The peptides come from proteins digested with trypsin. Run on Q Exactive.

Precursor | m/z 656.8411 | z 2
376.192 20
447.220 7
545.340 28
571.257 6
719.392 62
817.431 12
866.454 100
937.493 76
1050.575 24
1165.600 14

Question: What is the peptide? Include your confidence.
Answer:
* FDLAFC(pam)GSLLR | 90%

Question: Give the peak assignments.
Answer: 545.34 = y_5; 719.39 = y_6; 866.45 = y_7; 937.49 = y_8; 1050.58 = y_9; 1165.60 = y_10; 376.19 = b_3; 447.22 = b_4

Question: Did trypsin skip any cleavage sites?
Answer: Missed cleavages: none.

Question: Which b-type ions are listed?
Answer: b3 and b4.

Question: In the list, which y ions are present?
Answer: y5, y6, y7, y8, y9 and y10.

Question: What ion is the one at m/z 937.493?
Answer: The signal at m/z 937.493 corresponds to y_8, namely the last 8 residues (AFCGSLLR), charge 1+.